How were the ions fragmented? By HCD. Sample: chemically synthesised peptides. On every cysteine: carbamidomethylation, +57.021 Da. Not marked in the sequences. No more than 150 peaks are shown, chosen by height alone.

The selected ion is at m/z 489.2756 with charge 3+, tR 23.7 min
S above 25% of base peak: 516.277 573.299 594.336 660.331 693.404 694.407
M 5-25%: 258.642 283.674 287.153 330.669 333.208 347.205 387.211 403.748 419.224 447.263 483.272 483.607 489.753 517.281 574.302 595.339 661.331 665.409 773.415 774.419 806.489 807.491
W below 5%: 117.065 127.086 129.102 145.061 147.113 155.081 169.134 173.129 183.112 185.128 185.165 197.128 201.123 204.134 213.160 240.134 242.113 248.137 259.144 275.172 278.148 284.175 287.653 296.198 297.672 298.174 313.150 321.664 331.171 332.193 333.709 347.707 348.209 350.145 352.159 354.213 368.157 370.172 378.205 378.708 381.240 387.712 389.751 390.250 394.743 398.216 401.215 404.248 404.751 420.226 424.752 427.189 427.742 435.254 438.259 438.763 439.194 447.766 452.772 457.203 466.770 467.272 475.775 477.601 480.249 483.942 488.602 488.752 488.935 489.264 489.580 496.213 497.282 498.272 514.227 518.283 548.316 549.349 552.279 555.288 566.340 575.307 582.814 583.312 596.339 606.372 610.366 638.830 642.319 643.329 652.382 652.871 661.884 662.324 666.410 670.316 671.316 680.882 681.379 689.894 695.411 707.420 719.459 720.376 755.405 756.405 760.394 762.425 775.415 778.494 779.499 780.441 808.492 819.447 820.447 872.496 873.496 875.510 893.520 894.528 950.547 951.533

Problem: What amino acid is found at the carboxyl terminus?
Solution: Lysine, written K.

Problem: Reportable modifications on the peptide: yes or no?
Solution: None.

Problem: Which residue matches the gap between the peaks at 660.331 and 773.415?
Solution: Measured gap 113.084 versus residue mass 113.084: a match to leucine or isoleucine (L/I).

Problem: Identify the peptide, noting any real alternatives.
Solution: SGPRPVVLSGPSGAGK
Confidence: confident

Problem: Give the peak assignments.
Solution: 147.113 y1, 204.134 y2, 275.172 y3, 332.193 y4, 419.224 y5, 516.277 y6, 258.642 y6 2+, 573.299 y7, 287.153 y7 2+, 660.331 y8, 330.669 y8 2+, 773.415 y9, 387.211 y9 2+, 689.894 y15 2+, 145.061 b2, 242.113 b3, 398.216 b4, 248.137 b5 2+, 594.336 b6, 297.672 b6 2+, 693.404 b7, 347.205 b7 2+, 806.489 b8, 403.748 b8 2+, 893.520 b9, 447.263 b9 2+, 950.547 b10, 475.775 b10 2+, 129.102 y1-H2O, 401.215 y5-H2O, 498.272 y6-H2O, 555.288 y7-H2O, 278.148 y7-H2O 2+, 642.319 y8-H2O, 321.664 y8-H2O 2+, 755.405 y9-H2O, 378.205 y9-H2O 2+, 427.742 y10-H2O 2+, 652.382 y14-H2O 2+, 652.871 y14-NH3 2+, 680.882 y15-H2O 2+, 681.379 y15-NH3 2+, 394.743 b8-H2O 2+, 875.510 b9-H2O, 438.259 b9-H2O 2+, 466.770 b10-H2O 2+, 117.065 a2, 566.340 a6, 665.409 a7, 778.494 a8, 483.272 p-H2O 3+, 127.086 internal GP-CO, 155.081 internal GP, 169.134 internal PV-CO, 173.129 internal LS-CO, 183.112 internal LS-H2O, 185.165 internal VL-CO, 197.128 internal PV, 201.123 internal LS, 213.160 internal VL, 296.198 internal PVV, 313.150 internal PSGA, 370.172 internal PSGAG, 549.349 internal PRPVV, 259.144 y6 2+ M+1, 287.653 y7 2+ M+1, 298.174 b6 2+ M+1, 331.171 y8 2+ M+1, 347.707 b7 2+ M+1, 348.209 b7 2+ M+2, 378.708 y9-H2O 2+ M+1, 387.712 y9 2+ M+1, 404.248 b8 2+ M+1, 404.751 b8 2+ M+2, 420.226 y5 M+1, 438.763 b9-H2O 2+ M+1, 447.766 b9 2+ M+1, 467.272 b10-H2O 2+ M+1, 483.607 p-H2O 3+ M+1, 483.942 p-H2O 3+ M+2, 517.281 y6 M+1, 518.283 y6 M+2, 574.302 y7 M+1, 575.307 y7 M+2, 595.339 b6 M+1, 596.339 b6 M+2, 661.331 y8 M+1, 666.410 a7 M+1, 694.407 b7 M+1, 695.411 b7 M+2, 756.405 y9-H2O M+1, 774.419 y9 M+1, 779.499 a8 M+1, 807.491 b8 M+1, 808.492 b8 M+2, 894.528 b9 M+1

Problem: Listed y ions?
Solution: y1, y2, y3, y4, y5, y6, y7, y8, y9 and y15.

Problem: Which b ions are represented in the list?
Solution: b2, b3, b4, b5, b6, b7, b8, b9 and b10.

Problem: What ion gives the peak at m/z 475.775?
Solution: The signal at m/z 475.775 corresponds to b10 2+, namely the first 10 residues (SGPRPVVLSG), charge 2+.